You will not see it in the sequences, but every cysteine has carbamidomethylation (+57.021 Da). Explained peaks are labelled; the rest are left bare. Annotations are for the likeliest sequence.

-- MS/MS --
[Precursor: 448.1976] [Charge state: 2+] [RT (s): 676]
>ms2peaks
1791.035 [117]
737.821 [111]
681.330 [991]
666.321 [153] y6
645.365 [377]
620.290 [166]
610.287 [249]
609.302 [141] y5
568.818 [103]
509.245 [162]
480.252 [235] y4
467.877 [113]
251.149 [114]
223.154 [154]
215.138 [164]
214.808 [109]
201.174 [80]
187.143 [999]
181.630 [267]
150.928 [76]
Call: DNGESAFR
Match confidence: highly likely, 90%
Next best: none
Mods: none
Elemental formula: C36H54N12O15
Theoretical neutral mass: 894.3832 Da
Share of listed intensity explained: 11%
Bonds covered: 3 of 7

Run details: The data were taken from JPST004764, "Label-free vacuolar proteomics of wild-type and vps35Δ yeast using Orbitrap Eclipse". Organism: Saccharomyces cerevisiae. Sample details: strain: BY4741; material: isolated vacuoles; genotype: wild type; time: stationary phase. The proteins were cleaved with trypsin. Mass spectrometer: Orbitrap Eclipse. Fragmentation method: HCD.